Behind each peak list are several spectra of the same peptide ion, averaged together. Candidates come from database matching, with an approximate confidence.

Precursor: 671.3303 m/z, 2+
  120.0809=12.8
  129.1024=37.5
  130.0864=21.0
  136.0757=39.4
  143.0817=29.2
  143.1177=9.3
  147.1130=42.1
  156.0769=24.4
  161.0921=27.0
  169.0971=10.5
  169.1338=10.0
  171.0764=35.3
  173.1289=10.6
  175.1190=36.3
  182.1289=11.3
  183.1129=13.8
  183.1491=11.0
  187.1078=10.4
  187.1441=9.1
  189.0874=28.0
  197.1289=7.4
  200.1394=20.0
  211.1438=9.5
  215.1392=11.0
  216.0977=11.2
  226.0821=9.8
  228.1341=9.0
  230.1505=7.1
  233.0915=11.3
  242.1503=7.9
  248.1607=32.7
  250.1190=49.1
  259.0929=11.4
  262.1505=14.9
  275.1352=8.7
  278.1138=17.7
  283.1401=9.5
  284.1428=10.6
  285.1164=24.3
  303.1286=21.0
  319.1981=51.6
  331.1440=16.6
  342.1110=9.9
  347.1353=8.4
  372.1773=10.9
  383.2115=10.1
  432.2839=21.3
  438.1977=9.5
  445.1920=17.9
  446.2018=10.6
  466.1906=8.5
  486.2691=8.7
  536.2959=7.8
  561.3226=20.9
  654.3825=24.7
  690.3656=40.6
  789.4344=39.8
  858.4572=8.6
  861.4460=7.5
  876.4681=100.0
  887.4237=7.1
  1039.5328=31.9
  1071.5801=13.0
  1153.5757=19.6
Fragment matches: y1 +K at 147.1130 | y2 +T at 248.1607 | y3 +A at 319.1981 | y4 +I at 432.2839 | y5 +E at 561.3226 | y6 +E at 690.3656 | y7 +V at 789.4344 | y8 +S at 876.4681 | y9 +Y at 1039.5328 | y10 +N at 1153.5757 | b2 +ST at 189.0874 | b3 +N at 303.1286 | b4 +Y at 466.1906 | y1-H2O at 129.1024 | y1-NH3 at 130.0864 | y2-H2O at 230.1505 | y8-H2O at 858.4572 | b2-H2O at 171.0764 | b3-H2O at 285.1164 | a2 at 161.0921 | a3 at 275.1352 | a4 at 438.1977 | internal SV-H2O at 169.0971 | internal SV at 187.1078 | internal TN at 216.0977 | internal NY-CO at 250.1190 | internal EE at 259.0929 | internal NY at 278.1138 | internal EEI at 372.1773 | internal SVEE at 445.1920 | immonium Y at 136.0757 | internal SVEE M+1 at 446.2018
Possible identities:
1. STNYSVEEIATK (very high)
PTMs: none; Molecular formula: C57H92N14O23; Explained intensity: 67%; Taxon: Escherichia coli

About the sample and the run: Origin (species): Escherichia coli. The fragments were produced by HCD.